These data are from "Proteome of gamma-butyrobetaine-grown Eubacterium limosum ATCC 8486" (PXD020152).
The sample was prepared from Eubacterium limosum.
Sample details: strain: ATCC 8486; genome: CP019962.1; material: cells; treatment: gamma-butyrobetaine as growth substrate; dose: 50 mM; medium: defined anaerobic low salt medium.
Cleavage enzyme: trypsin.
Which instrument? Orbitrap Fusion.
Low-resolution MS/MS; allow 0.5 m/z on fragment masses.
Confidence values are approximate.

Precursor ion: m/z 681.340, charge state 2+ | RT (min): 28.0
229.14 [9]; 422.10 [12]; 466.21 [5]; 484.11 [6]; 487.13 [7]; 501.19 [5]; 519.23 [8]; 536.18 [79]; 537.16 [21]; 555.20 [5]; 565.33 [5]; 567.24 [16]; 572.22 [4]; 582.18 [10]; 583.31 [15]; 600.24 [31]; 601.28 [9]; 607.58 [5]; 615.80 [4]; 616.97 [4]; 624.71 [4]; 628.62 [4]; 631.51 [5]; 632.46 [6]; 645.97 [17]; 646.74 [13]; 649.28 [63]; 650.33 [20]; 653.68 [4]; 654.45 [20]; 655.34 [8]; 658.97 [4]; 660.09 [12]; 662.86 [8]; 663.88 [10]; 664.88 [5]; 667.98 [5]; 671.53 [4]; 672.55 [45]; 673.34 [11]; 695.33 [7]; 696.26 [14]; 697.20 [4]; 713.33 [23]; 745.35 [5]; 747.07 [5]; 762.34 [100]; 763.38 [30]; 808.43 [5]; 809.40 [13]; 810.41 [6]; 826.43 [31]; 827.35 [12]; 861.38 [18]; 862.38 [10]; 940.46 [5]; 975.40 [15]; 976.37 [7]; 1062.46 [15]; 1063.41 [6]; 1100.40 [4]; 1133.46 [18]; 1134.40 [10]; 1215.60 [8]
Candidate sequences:
1. IDASNVLLNC[+57.0215]DK [99%]
PTMs: carbamidomethylation on C10
Intensity explained: 80%
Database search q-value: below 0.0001
Protein's organism: Eubacterium limosum
Observed mass: 1360.665 Da
Order not fixed by the main ion series: none
What each peak is: 762.34 is y6, 536.18 is y4, 649.28 is y5, 672.55 is precursor-H2O++, 600.24 is b6, 826.43 is b8, 763.38 is y6 iso1, 713.33 is b7, 537.16 is y4 iso1, 650.33 is y5 iso1, 1133.46 is y10, 861.38 is y7, 567.24 is y10++, 975.40 is y8, 583.31 is b6-NH3, 1062.46 is y9, 696.26 is b7-NH3, 809.40 is b8-NH3, 422.10 is y3, 827.35 is b8 iso1, 862.38 is y7 iso1, 1134.40 is y10 iso1, 582.18 is b6-H2O, 601.28 is b6 iso1, 229.14 is b2, 519.23 is y4-NH3, 1215.60 is b11, 976.37 is y8 iso1, 695.33 is b7-H2O, 1063.41 is y9 iso1, 484.11 is b5-NH3, 810.41 is b8-NH3 iso1, 745.35 is y6-NH3, 808.43 is b8-H2O, 940.46 is b9, 501.19 is b5, 572.22 is a6, 624.71 is y11++, 697.20 is b7-NH3 iso1, 1100.40 is b10